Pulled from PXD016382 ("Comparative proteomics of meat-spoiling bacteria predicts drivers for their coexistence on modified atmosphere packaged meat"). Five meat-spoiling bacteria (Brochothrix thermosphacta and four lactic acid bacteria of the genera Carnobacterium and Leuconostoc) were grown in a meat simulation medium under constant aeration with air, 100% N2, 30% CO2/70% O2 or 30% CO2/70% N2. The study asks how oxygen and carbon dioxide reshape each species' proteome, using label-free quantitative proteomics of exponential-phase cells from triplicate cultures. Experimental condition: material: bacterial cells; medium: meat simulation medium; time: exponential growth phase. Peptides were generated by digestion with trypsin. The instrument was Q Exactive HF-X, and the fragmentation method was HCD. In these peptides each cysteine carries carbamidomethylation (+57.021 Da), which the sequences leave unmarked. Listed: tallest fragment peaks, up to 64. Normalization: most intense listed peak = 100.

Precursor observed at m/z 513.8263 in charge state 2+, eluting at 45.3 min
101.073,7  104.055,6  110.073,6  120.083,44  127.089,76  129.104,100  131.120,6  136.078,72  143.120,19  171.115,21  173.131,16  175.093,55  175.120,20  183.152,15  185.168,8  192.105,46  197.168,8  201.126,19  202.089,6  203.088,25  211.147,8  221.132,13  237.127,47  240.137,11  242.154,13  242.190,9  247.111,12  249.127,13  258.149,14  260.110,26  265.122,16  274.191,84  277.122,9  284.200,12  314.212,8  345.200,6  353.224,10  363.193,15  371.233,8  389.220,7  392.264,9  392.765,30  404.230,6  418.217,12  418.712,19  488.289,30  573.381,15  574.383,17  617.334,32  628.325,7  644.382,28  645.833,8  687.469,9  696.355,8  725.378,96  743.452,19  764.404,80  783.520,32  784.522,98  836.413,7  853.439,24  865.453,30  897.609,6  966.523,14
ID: VAIVGVGNLGK (confidence 0.90)
Modifications: none; Molecular formula: C46H83N13O13; Theoretical neutral mass: 1025.6233 Da; From protein: Redox-sensing transcriptional repressor Rex (rex, A0AAW8RCQ6); Protein's organism: Carnobacterium divergens
Ions assigned: y1-H2O at 129.104, a2 at 143.120, b2 at 171.115, b3 at 284.200, y5 at 488.289, y7 at 644.382, y8 at 743.452
Another precursor seems to contribute: YTFEVDVR, 2+, precursor 514.76. Ions: y1 at 175.120, b2 at 265.122, y2 at 274.191, y3 at 389.220, y5 at 617.334, y6 at 764.404, y7 at 865.453